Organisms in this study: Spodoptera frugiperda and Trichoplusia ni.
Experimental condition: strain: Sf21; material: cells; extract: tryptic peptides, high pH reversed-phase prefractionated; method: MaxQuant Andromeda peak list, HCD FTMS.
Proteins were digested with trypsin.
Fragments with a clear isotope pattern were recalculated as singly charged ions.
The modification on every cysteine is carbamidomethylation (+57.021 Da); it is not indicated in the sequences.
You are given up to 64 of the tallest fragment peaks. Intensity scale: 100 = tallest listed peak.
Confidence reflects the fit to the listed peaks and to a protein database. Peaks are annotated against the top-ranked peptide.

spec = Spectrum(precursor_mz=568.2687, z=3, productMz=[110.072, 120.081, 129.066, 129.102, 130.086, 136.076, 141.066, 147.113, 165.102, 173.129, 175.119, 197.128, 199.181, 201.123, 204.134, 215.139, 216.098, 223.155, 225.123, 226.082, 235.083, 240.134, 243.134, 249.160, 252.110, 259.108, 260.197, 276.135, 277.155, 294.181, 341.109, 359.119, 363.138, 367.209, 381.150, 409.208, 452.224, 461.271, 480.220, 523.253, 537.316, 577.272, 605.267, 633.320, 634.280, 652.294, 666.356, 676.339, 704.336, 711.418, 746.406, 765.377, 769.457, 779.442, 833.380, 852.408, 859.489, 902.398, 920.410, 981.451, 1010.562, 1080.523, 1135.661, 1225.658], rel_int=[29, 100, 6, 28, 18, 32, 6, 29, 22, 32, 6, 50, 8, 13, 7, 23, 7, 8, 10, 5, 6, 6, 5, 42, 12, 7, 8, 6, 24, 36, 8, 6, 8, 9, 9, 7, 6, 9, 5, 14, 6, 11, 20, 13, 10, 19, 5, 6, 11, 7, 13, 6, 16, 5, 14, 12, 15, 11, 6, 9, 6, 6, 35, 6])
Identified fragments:
imm. F: 120.08
y(2): 294.18
internal SL-28: 173.13
y(1): 147.11
imm. H: 110.07
y(1)-18: 129.10
y(2)-17: 277.16
a(2): 215.14
b(5)-18: 605.27
y(5): 652.29
y(1)-17: 130.09
b(7)-18: 833.38
y(4): 523.25
internal SL: 201.12
internal NH: 252.11
y(7): 852.41
b(6)-18: 704.34
y(5)-18: 634.28
b(2)-18: 225.12
internal ENH: 381.15
y(8): 981.45
internal END-18: 341.11
internal ENH-18: 363.14
y(3): 409.21
b(8)-18: 920.41
y(6): 765.38
y(9): 1080.52
internal END: 359.12
b(2): 243.13
internal ENHV: 480.22
Leading candidate: ELENHVESLENDFK (confidence 99%)
Molecular formula: C73H111N19O28
Calculated monoisotopic mass: 1701.7846 Da
Precursor error: -0.2 ppm
Matched intensity: 56%
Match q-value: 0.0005
Source protein: Protein disulfide-isomerase A6 homolog (LOC118268073, A0A9R0EJ32)
Location: 54-67
Taxon: Spodoptera frugiperda
Order not fixed by the main ion series: E1-L2, E3-H5